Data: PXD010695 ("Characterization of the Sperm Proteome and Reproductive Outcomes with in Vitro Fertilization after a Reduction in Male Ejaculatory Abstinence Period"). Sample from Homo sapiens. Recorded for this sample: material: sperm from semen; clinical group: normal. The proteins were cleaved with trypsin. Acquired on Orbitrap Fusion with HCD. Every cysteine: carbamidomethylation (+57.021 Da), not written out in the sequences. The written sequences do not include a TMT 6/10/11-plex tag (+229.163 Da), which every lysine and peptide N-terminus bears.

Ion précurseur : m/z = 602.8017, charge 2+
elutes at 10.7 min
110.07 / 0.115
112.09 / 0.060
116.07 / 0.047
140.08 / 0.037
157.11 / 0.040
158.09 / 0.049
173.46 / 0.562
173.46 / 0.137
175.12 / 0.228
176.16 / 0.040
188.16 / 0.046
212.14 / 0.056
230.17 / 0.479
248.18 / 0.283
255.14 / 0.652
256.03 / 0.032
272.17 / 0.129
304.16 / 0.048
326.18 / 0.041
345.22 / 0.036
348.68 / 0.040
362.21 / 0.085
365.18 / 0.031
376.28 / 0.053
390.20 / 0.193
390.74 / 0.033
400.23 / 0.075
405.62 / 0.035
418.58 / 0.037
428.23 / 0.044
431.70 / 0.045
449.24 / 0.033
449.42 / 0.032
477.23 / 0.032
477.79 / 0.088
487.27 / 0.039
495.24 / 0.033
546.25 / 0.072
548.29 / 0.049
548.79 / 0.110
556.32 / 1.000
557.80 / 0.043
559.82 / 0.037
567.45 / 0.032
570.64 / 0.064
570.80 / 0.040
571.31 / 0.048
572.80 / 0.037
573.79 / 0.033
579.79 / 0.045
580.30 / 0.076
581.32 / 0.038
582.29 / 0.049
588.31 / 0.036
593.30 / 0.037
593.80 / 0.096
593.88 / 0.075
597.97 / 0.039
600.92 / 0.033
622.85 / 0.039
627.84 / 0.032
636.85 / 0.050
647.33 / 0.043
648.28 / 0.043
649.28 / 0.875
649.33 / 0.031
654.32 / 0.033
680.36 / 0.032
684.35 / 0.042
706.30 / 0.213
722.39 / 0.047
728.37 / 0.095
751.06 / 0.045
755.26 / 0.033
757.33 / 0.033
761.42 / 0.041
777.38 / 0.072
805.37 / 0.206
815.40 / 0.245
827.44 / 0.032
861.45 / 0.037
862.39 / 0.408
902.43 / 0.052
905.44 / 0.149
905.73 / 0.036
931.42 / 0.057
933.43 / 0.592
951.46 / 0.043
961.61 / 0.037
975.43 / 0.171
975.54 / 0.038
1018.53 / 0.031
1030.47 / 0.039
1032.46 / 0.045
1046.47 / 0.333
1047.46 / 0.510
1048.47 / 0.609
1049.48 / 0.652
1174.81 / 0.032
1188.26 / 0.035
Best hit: CSGDGVGAPR
Reliability: almost certain
Other contenders: nothing close
PTMs: only the fixed ones; Backbone bonds with an ion: 8 of 9; Protein's organism: Homo sapiens
Peak identities: Imm-R-NH3 at 112.09, y1-H2O at 157.11, y1-NH3 at 158.09, y1 at 175.12, whole tag at 230.17, y2-NH3 at 255.14, y2 at 272.17, y3-NH3 at 326.18, a1 at 362.21, b1 at 390.20, y4 at 400.23, a2 at 449.24, b2 at 477.23, y6 at 556.32, parent-H2O++ at 593.80, b4 at 649.28, y7-NH3 at 654.32, b5 at 706.30, y8 at 728.37, a6 at 777.38, b6 at 805.37, y9 at 815.40, b7 at 862.39, a8 at 905.44, b8 at 933.43